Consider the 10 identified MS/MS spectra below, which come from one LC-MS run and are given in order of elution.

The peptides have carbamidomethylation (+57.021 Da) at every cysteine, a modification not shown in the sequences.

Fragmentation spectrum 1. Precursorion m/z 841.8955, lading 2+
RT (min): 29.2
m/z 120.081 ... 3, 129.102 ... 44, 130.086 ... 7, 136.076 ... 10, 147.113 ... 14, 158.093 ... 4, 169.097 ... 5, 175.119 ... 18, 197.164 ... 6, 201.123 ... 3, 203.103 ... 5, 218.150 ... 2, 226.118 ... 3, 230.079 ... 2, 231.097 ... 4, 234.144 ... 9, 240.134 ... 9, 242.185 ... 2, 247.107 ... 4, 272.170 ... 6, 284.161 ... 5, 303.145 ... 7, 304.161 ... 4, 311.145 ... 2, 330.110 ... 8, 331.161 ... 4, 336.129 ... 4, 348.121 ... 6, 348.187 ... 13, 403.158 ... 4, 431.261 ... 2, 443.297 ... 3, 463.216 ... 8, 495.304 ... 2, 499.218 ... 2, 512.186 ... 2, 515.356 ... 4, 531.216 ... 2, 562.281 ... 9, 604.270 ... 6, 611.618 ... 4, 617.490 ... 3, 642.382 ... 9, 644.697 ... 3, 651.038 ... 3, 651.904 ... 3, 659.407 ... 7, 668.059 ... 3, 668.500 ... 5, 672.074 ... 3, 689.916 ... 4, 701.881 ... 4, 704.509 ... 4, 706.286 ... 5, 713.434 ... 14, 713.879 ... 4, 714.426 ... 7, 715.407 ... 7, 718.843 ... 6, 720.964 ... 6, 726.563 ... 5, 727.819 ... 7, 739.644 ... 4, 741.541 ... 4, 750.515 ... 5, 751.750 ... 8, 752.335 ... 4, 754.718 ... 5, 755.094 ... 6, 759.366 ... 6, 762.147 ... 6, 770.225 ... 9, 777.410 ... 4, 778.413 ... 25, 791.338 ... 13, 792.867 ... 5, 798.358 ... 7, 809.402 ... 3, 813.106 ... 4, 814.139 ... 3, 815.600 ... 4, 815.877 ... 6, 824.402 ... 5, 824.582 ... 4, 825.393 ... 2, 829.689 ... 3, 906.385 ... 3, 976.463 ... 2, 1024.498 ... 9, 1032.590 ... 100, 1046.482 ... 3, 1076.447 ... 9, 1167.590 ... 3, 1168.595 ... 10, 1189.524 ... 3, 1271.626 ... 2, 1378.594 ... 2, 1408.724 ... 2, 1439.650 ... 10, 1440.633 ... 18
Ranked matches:
1) KLSTLSM[Oxidation]DGGDVDNSK 0.90
Mass error: -3.8 ppm | Explained intensity: 19% | Protein: Vesicle-fusing ATPase (G4VMW9) | Observed mass: 1681.776 Da
Fragment annotation: 147.113 (y1); 234.144 (y2); 348.187 (y3); 463.216 (y4); 562.281 (y5); 906.385 (y9); 242.185 (b2); 777.410 (b7); 129.102 (y1-H2O); 130.086 (y1-NH3); 331.161 (y3-NH3); 1076.447 (y11-CH4SO); 1189.524 (y12-CH4SO)

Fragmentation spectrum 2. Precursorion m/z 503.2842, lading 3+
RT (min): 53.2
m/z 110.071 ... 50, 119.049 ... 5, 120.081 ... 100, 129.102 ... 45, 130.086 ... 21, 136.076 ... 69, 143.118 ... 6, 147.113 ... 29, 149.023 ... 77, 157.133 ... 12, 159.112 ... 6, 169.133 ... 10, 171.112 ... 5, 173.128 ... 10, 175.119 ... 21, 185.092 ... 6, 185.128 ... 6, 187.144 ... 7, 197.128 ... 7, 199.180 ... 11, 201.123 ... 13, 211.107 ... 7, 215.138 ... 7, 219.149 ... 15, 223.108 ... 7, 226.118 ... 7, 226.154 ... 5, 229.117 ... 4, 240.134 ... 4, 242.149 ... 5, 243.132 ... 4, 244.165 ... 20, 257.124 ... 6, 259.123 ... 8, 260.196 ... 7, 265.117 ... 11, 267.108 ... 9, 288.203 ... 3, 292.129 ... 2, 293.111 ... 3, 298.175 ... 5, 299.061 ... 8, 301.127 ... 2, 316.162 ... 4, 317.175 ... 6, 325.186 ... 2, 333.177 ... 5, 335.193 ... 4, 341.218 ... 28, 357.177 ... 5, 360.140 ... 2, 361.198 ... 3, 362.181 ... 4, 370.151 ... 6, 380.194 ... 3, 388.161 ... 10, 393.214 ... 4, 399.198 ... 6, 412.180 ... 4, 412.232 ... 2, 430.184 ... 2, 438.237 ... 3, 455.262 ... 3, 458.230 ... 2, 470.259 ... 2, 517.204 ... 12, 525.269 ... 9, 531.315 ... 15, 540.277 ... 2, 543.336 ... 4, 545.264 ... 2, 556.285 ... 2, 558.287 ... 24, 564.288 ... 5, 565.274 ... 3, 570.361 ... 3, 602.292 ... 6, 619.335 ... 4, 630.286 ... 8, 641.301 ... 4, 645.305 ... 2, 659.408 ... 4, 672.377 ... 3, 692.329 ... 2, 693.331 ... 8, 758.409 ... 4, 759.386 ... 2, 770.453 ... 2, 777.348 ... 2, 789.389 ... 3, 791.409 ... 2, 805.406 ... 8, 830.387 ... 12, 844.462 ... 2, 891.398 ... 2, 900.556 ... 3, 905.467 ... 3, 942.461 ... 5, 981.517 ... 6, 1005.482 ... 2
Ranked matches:
1) YETTLLQKPVSTK 0.99
Mass error: +0.9 ppm | Explained intensity: 21% | Protein: LEM domain-containing protein (G4LWE7) | Observed mass: 1506.831 Da
Fragment annotation: 147.113 (y1); 335.193 (y3); 531.315 (y5); 659.408 (y6); 900.556 (y8); 293.111 (b2); 129.102 (y1-H2O); 130.086 (y1-NH3); 265.117 (a2); 136.076 (Y immonium)

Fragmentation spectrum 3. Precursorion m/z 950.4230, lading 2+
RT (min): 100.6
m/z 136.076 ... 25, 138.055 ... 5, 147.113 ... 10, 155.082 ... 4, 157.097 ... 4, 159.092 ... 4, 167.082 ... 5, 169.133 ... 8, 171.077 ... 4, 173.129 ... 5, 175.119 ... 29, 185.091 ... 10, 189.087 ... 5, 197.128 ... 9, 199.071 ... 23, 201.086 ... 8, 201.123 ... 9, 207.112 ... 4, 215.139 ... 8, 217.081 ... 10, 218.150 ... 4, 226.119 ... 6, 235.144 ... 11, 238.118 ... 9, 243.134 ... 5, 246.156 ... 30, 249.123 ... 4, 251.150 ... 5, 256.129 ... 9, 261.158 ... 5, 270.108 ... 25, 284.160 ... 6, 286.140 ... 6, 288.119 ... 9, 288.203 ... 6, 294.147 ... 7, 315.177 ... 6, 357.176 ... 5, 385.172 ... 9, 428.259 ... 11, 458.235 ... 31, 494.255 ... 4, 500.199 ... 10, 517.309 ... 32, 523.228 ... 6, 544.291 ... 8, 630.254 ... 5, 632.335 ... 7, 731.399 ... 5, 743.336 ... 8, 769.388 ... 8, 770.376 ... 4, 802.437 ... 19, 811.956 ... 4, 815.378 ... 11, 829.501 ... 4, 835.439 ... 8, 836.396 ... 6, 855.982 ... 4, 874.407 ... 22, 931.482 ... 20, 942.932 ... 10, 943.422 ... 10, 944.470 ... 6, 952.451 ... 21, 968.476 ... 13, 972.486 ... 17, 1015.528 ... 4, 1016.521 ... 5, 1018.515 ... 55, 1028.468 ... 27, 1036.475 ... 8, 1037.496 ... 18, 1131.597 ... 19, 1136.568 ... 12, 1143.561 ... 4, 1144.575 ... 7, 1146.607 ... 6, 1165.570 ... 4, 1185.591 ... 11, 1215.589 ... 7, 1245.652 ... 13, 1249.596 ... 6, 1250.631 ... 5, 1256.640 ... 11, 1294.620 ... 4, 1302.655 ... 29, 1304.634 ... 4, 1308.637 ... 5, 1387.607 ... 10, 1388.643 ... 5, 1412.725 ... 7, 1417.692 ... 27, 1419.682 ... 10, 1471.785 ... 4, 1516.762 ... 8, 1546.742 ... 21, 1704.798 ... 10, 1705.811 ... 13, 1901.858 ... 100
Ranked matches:
1) DTAESFNVAEYEHLM[Oxidation]K 0.90
Mass error: -2.2 ppm | Explained intensity: 14% | Observed mass: 1898.831 Da
Fragment annotation: 147.113 (y1); 294.147 (y2); 544.291 (y4); 836.396 (y6); 1036.475 (y8); 1249.596 (y10); 217.081 (b2); 288.119 (b3); 1185.591 (y10-CH4SO); 1419.682 (y12-CH4SO); 199.071 (b2-H2O); 270.108 (b3-H2O); 189.087 (a2); 136.076 (Y immonium)

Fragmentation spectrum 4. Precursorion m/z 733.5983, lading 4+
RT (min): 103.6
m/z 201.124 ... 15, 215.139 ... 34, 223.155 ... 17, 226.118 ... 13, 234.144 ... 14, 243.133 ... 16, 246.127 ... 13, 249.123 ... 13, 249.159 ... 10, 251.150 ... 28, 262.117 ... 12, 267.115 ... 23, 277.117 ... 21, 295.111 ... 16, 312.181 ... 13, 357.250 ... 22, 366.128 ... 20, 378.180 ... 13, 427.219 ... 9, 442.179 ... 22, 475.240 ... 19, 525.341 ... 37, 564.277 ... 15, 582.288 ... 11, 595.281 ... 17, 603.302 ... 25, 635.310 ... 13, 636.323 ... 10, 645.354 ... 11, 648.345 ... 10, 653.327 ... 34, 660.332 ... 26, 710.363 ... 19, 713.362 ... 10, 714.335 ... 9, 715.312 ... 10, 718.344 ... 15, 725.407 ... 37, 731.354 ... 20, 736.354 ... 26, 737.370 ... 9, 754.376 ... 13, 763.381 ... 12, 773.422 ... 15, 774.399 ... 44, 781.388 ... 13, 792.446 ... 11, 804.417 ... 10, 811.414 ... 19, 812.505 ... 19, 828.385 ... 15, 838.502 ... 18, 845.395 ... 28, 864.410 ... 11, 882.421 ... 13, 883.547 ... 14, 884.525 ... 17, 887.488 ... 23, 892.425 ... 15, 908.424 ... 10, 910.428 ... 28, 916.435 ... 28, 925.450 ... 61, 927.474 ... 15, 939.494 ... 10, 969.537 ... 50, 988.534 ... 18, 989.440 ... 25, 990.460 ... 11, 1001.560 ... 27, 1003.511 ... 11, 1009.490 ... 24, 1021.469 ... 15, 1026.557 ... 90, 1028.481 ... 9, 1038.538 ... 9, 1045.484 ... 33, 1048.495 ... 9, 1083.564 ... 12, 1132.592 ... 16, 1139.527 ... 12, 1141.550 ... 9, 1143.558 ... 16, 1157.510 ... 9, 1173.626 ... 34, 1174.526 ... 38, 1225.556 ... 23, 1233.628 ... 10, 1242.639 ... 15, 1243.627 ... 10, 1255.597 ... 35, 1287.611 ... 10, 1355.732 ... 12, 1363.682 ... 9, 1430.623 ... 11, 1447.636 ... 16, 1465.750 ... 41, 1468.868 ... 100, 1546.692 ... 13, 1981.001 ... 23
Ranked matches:
1) VPTIDQCLTNDKVCIEEANQQYHR 0.98
Mass error: -0.3 ppm | Explained intensity: 19% | Protein: NADH dehydrogenase [ubiquinone] 1 beta subcomplex subunit 10 (G4VK46) | Observed mass: 2930.364 Da
Fragment annotation: 312.181 (y2); 475.240 (y3); 603.302 (y4); 731.354 (y5); 845.395 (y6); 916.435 (y7); 1045.484 (y8); 1174.526 (y9); 1287.611 (y10); 1447.636 (y11); 1546.692 (y12); 1139.527 (y18 2+); 927.474 (b8); 714.335 (y5-NH3); 828.385 (y6-NH3); 1157.510 (y9-NH3); 635.310 (y10-H2O 2+); 1430.623 (y11-NH3); 715.312 (y11-H2O 2+); 636.323 (b6-H2O); 910.428 (b8-NH3)

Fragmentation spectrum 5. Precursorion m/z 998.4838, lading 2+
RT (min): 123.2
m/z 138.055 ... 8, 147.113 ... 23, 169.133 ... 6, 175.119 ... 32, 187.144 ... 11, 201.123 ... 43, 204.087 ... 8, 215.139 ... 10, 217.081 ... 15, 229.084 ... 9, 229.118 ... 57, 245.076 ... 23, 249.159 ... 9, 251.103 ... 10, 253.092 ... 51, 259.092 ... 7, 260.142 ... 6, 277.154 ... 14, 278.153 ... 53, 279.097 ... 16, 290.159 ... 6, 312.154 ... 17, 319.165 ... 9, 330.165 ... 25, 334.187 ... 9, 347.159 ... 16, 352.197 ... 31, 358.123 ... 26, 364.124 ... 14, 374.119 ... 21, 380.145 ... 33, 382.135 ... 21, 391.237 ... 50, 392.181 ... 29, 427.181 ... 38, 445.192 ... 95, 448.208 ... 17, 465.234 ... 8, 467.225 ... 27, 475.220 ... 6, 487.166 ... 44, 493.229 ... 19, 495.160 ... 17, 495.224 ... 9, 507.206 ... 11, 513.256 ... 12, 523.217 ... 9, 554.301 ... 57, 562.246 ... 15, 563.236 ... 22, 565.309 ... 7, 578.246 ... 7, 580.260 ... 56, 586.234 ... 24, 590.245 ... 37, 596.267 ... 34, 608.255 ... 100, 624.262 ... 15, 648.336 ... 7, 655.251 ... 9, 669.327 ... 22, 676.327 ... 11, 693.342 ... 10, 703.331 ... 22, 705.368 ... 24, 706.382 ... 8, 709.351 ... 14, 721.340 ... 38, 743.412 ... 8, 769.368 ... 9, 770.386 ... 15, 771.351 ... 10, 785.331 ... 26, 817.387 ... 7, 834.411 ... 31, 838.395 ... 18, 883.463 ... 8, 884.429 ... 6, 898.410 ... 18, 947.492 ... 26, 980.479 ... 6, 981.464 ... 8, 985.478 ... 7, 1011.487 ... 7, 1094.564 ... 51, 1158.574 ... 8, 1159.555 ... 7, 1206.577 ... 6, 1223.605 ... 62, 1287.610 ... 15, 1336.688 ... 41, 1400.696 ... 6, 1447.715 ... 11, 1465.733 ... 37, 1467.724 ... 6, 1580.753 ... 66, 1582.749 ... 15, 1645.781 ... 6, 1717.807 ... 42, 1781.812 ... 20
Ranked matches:
1) TLHDELEFIEGM[Oxidation]KFDR 0.90
Mass error: +6.1 ppm | Explained intensity: 31% | Observed mass: 1994.953 Da
Fragment annotation: 175.119 (y1); 565.309 (y4); 769.368 (y6); 898.410 (y7); 1011.487 (y8); 1158.574 (y9); 1287.610 (y10); 1400.696 (y11); 1781.812 (y14); 215.139 (b2); 352.197 (b3); 467.225 (b4); 596.267 (b5); 709.351 (b6); 838.395 (b7); 985.478 (b8); 493.229 (b8 2+); 705.368 (y6-CH4SO); 834.411 (y7-CH4SO); 947.492 (y8-CH4SO); 1094.564 (y9-CH4SO); 1223.605 (y10-CH4SO); 1336.688 (y11-CH4SO); 1465.733 (y12-CH4SO); 1580.753 (y13-CH4SO); 1717.807 (y14-CH4SO); 334.187 (b3-H2O); 187.144 (a2)

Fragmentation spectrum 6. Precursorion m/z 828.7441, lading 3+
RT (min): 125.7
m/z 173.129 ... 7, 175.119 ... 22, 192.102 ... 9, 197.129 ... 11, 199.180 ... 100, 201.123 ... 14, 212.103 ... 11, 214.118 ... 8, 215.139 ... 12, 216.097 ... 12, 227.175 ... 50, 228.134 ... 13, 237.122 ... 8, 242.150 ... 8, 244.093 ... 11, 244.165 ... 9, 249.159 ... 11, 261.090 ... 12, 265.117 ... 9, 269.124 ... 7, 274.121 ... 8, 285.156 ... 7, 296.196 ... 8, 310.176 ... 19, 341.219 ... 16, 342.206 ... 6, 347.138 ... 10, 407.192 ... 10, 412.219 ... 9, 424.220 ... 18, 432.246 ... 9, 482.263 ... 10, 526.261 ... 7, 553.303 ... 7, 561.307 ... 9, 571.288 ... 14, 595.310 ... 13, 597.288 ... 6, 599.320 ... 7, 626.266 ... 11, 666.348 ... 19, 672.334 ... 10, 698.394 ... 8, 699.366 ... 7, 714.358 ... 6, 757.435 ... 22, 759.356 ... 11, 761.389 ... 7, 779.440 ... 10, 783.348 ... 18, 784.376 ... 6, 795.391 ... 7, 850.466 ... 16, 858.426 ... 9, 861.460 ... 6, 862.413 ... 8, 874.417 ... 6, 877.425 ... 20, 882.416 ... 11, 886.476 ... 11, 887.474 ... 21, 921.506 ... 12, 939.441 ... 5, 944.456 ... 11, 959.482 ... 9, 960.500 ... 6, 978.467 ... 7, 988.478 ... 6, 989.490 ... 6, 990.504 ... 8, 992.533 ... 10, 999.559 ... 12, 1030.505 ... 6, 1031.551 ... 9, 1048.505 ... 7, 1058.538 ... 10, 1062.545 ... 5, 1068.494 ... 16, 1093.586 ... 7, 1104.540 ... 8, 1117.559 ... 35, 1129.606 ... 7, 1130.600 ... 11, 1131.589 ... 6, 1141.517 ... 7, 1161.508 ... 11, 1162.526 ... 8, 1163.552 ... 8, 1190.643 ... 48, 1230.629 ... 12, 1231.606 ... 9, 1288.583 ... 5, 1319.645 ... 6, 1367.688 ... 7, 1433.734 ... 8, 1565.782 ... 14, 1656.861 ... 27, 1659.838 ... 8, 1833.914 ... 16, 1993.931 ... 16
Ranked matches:
1) IIYTCGPNPTHLSASLSTFNYK 0.99
Mass error: -2.0 ppm | Explained intensity: 29% | Observed mass: 2483.210 Da
Fragment annotation: 310.176 (y2); 424.220 (y3); 571.288 (y4); 672.334 (y5); 759.356 (y6); 959.482 (y8); 1030.505 (y9); 1117.559 (y10); 1230.629 (y11); 1565.782 (y14); 1833.914 (y17); 1993.931 (y18); 227.175 (b2); 1367.688 (b12); 407.192 (y3-NH3); 988.478 (y18-H2O 2+); 199.180 (a2); 269.124 (internal GPN)

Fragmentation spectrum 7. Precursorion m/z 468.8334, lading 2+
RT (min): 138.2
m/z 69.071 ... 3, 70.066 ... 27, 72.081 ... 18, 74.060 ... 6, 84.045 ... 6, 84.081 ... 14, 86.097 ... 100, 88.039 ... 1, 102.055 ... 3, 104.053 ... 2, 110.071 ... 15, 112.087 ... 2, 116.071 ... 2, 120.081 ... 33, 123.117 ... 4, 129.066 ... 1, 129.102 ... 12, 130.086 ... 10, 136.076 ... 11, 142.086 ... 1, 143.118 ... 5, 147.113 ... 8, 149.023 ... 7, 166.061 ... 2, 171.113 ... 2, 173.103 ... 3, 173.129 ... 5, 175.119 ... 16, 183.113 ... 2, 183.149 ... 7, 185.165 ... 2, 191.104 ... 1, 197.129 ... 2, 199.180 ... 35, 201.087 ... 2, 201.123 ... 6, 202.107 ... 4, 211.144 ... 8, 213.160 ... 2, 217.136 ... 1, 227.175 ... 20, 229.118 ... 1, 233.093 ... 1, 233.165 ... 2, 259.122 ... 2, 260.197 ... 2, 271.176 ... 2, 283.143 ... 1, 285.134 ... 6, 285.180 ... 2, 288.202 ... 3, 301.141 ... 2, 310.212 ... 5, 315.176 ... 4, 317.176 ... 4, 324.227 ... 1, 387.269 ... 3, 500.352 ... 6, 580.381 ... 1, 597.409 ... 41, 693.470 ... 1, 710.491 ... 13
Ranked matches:
1) LILPLVLR 0.99
Mass error: -1.0 ppm | Explained intensity: 61% | Protein: Putative high-affinity choline transporter (A0A3Q0KPT1) | Observed mass: 935.652 Da
Fragment annotation: 175.119 (y1); 288.202 (y2); 387.269 (y3); 500.352 (y4); 597.409 (y5); 710.491 (y6); 227.175 (b2); 271.176 (y2-NH3); 580.381 (y5-NH3); 693.470 (y6-NH3); 199.180 (a2); 183.149 (internal LP-CO); 185.165 (internal LV-CO); 211.144 (internal LP); 213.160 (internal LV); 310.212 (internal PLV); 324.227 (internal ILP); 70.066 (P immonium); 72.081 (V immonium); 86.097 (L/I immonium); 112.087 (R-NH3 immonium)

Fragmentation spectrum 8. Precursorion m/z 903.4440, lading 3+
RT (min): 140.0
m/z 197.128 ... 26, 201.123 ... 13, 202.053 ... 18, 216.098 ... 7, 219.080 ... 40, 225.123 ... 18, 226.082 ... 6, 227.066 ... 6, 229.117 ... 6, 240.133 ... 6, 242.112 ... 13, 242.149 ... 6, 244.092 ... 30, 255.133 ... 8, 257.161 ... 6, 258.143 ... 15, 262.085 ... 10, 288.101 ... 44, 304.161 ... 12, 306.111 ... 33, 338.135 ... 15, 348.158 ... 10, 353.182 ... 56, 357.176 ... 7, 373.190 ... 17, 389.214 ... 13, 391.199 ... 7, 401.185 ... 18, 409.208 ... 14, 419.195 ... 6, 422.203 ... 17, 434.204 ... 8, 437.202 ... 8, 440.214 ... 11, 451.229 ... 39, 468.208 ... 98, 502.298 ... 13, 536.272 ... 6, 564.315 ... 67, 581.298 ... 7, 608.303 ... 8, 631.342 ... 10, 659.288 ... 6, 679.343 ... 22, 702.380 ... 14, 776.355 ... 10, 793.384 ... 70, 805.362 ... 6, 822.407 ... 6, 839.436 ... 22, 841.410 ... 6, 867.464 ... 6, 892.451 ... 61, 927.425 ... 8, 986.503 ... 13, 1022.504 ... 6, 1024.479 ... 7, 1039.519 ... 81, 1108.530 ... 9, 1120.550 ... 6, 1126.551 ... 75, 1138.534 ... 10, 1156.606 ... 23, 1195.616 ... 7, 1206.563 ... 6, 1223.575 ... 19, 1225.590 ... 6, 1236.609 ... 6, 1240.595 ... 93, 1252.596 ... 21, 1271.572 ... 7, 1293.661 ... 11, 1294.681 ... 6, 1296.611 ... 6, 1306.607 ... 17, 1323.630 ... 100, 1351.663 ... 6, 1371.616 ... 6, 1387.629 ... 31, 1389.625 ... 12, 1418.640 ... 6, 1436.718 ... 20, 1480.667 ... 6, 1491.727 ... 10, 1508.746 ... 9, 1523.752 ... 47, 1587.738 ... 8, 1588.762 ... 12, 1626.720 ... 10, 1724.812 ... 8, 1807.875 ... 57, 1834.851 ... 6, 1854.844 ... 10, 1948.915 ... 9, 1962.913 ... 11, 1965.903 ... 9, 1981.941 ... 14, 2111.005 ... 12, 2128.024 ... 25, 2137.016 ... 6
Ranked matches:
1) [Gln->pyro-Glu]-QLQDLFDNDKNTHGLFHAELNQK 0.99
Mass error: +4.1 ppm | Explained intensity: 23% | Observed mass: 2707.310 Da
Fragment annotation: 389.214 (y3); 502.298 (y4); 631.342 (y5); 702.380 (y6); 839.436 (y7); 986.503 (y8); 1156.606 (y10); 1293.661 (y11); 1508.746 (y13); 2128.024 (y18); 225.123 (b2); 353.182 (b3); 468.208 (b4); 581.298 (b5); 805.362 (b14 2+); 257.161 (y2-H2O); 258.143 (y2-NH3); 822.407 (y7-NH3); 1491.727 (y13-NH3); 1962.913 (y17-H2O); 2111.005 (y18-NH3); 197.128 (a2); 440.214 (a4); 357.176 (internal LQD)
Likely co-fragmented peptide: AM[Oxidation]SIM[Oxidation]NSFVNDIFER (2+), giving 219.080 (b2); 304.161 (y2); 306.111 (b3); 419.195 (b4); 451.229 (y3); 564.315 (y4); 679.343 (y5); 793.384 (y6); 892.451 (y7); 1039.519 (y8); 1126.551 (y9); 1240.595 (y10); 1387.629 (y11); 1587.738 (y13)

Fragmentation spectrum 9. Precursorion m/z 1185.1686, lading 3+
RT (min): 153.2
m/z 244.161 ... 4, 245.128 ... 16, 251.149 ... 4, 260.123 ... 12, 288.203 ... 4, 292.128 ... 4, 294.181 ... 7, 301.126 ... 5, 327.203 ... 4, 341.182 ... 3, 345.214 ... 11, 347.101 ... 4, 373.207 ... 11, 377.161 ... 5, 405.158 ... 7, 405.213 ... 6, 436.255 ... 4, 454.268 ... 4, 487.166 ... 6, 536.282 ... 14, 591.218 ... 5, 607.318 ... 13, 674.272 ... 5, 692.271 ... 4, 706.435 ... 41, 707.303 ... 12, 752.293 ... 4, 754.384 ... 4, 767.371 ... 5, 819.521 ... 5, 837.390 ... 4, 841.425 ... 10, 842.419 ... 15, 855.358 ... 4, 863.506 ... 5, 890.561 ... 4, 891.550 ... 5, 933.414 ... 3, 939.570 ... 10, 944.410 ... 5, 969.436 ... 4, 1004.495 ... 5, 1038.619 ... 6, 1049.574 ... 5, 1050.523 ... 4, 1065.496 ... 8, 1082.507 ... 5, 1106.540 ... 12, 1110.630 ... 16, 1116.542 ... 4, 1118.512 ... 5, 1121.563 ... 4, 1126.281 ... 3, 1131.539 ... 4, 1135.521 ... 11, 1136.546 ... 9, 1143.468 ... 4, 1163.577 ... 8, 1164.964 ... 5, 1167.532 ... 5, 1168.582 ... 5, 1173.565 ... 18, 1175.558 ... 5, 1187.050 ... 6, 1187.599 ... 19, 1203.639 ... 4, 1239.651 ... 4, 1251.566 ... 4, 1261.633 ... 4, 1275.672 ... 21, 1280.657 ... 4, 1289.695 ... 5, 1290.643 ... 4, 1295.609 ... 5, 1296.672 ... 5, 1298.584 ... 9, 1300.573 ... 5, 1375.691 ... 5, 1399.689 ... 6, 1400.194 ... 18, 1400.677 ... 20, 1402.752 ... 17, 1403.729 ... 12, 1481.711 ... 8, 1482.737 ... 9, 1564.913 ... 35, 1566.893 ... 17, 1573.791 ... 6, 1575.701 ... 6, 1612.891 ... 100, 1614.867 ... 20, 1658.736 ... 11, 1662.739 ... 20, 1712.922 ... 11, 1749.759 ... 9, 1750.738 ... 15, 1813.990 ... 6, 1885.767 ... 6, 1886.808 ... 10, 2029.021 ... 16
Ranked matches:
1) TVPFCGETCESGASAIHSSNYYMYSFANQFK 0.90
Mass error: -6.2 ppm | Explained intensity: 15% | Protein: Prenylcys_lyase domain-containing protein (A0A3Q0KKU2) | Observed mass: 3552.484 Da
Fragment annotation: 294.181 (y2); 536.282 (y4); 607.318 (y5); 754.384 (y6); 841.425 (y7); 1004.495 (y8); 1135.521 (y9); 1298.584 (y10); 1575.701 (y12); 1662.739 (y13); 1749.759 (y14); 1886.808 (y15); 1187.050 (y21 2+); 1251.566 (y22 2+); 405.213 (y3-NH3); 1118.512 (y9-NH3)

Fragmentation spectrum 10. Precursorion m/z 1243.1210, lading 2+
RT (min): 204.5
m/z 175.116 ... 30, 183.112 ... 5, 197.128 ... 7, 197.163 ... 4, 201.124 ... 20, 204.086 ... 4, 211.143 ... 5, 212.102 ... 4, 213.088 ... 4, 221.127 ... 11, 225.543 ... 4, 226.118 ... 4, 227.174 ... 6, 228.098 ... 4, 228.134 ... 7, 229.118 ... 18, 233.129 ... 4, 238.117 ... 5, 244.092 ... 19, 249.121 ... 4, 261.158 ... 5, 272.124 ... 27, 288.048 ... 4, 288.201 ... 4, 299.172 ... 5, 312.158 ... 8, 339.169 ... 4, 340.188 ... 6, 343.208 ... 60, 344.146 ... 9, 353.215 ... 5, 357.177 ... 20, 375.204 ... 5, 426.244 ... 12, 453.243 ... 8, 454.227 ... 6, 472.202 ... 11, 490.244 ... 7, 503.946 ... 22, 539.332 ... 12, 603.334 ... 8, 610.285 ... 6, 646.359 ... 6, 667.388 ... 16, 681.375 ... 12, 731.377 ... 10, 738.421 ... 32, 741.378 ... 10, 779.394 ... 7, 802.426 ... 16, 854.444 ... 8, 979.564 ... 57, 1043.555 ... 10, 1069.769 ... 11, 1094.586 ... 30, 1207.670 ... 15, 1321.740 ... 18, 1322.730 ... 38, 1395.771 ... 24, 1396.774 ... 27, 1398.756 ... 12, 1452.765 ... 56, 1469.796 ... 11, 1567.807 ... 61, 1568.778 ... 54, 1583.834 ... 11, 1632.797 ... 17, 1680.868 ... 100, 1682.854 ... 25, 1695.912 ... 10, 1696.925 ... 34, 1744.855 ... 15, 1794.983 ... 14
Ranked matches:
1) GVDLDQLLDMNLDQIAQLM[Oxidation]PAR 0.90
Mass error: -3.1 ppm | Explained intensity: 45% | Protein: 40S ribosomal protein S15 (G4VJN9) | Observed mass: 2484.227 Da
Fragment annotation: 175.116 (y1); 343.208 (y3); 490.244 (y4); 603.334 (y5); 731.377 (y6); 802.426 (y7); 1043.555 (y9); 1744.855 (y15); 272.124 (b3); 741.378 (b7); 426.244 (y4-CH4SO); 539.332 (y5-CH4SO); 667.388 (y6-CH4SO); 738.421 (y7-CH4SO); 979.564 (y9-CH4SO); 1094.586 (y10-CH4SO); 1207.670 (y11-CH4SO); 1452.765 (y13-CH4SO); 1680.868 (y15-CH4SO); 610.285 (b6-H2O)

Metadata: Taxonomy: Schistosoma mansoni. The sample: material: male head; time: adult, 45 days after mouse infection; sex: male. Protein cleavage by trypsin.